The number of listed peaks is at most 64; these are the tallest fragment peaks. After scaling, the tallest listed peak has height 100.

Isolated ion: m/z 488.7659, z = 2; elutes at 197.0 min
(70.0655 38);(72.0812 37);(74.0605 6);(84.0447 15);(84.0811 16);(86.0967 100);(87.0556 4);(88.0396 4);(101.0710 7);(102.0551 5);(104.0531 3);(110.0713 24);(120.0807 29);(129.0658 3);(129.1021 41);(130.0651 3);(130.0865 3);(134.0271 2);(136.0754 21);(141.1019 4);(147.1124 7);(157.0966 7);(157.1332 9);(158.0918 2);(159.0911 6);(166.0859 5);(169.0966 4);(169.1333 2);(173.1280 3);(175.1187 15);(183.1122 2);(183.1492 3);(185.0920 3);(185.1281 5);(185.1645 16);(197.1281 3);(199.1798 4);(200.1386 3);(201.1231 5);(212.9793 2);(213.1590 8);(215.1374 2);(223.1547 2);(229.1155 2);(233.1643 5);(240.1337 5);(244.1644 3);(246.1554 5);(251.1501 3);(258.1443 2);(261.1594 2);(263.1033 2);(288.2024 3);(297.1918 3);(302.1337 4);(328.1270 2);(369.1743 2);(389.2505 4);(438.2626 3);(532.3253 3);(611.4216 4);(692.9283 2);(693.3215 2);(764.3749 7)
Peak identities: y1 +R at 175.1187 | y2 +L at 288.2024 | y4 +PF at 532.3253 | y6 +AC(+58.01) at 764.3749 | b2 +VL at 213.1590 | y1-17 at 158.0918 | a2 at 185.1645 | int. LA-28 at 157.1332 | int. LA at 185.1281 | int. FL-28 at 233.1643 | int. FL at 261.1594 | immonium P at 70.0655 | immonium V at 72.0812 | immonium L/I at 86.0967 | immonium F at 120.0807
Peptide: VLAC(+58.01)PFLR
Assignment confidence: 0.75
Next best: n/a
Neutral mass: 975.517 Da

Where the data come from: The study's record names Callithrix jacchus and Mus musculus. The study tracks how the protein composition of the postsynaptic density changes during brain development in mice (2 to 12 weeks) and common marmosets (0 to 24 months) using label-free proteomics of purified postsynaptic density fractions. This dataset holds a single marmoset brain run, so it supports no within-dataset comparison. Recorded for this sample: health: normal; time: adult; extract: postsynaptic density fraction. enzyme=trypsin. Instrument and fragmentation method: Q Exactive HF-X, HCD.